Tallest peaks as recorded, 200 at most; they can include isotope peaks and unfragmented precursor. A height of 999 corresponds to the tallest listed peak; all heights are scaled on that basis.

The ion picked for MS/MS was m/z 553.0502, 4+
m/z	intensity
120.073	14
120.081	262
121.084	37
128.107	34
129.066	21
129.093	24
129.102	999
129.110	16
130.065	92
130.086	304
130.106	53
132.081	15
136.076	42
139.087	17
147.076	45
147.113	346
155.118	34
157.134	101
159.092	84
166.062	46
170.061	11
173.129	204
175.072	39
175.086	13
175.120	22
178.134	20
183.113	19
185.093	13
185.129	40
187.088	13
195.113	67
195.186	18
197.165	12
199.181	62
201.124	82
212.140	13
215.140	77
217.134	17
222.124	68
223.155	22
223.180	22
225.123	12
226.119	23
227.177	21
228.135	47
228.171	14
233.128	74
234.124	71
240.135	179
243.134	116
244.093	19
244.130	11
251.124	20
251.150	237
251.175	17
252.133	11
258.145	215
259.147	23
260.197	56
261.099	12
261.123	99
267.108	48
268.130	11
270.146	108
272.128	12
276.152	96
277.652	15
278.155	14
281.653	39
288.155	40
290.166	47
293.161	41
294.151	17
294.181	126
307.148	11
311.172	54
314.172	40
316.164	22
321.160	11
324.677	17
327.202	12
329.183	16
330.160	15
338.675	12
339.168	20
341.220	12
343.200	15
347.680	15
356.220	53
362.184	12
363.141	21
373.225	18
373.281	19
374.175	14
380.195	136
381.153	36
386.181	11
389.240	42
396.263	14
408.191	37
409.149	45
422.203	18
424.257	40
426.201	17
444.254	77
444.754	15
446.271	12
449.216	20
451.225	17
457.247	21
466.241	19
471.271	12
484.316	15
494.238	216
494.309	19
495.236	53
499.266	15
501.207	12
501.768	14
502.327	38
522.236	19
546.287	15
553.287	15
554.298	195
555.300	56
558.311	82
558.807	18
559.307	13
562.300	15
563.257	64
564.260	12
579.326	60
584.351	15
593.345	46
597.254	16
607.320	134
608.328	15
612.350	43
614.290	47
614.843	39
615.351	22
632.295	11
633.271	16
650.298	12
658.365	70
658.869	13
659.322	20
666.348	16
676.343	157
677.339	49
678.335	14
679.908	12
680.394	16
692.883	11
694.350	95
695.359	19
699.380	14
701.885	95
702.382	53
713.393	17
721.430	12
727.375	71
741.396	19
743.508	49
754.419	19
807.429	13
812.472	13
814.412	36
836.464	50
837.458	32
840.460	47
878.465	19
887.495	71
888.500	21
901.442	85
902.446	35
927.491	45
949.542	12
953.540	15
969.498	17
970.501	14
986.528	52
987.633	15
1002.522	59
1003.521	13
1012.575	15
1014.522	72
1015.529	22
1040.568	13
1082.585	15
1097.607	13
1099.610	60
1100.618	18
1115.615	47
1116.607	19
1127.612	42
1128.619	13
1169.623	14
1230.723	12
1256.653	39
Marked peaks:
147.113: y1
276.152: y2
389.240: y3
502.327: y4
887.495: y7
444.254: y7++
1002.522: y8
501.768: y8++
1115.615: y9
558.311: y9++
614.843: y10++
658.365: y11++
701.885: y12++
699.380: y18+++
251.150: b2
380.195: b3
494.238: b4
607.320: b5
694.350: b6
347.680: b6++
807.429: b7
129.102: y1-H2O
130.086: y1-NH3
258.145: y2-H2O
484.316: y4-H2O
1097.607: y9-H2O
692.883: y12-H2O++
362.184: b3-H2O
676.343: b6-H2O
338.675: b6-H2O++
339.168: b6-NH3++
223.155: a2
466.241: a4
579.326: a5
270.146: internal SLS-H2O
288.155: internal SLS
356.220: internal IIE
363.141: internal HEN-H2O
381.153: internal HEN
386.181: internal DNR
499.266: internal LDNR
501.207: internal DNRD
259.147: y2-H2O isotope
444.754: y7++ isotope
495.236: b4 isotope
558.807: y9++ isotope
559.307: y9++ 2nd isotope
608.328: b5 isotope
615.351: y10++ isotope
658.869: y11++ isotope
695.359: b6 isotope
702.382: y12++ isotope
888.500: y7 isotope
1003.521: y8 isotope
Peptide candidates:
- LHENLSLSSLLDNRDIIEK [very high]
Chemical formula: C95H161N27O33; Theoretical neutral mass: 2208.1750 Da; Mass error: -1.5 ppm; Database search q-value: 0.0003; Protein: ribose-phosphate diphosphokinase (prs, Q73J53); Protein positions: 390-408; Protein's organism: Treponema denticola; Residues the ladder does not order: N13-D15

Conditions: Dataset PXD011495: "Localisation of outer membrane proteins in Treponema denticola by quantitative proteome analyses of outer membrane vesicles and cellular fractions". The origin of the sample is Treponema denticola ATCC 35405. The sample: strain: ATCC 35405. Protein cleavage by trypsin. The instrument was Q Exactive, and the fragmentation method was HCD.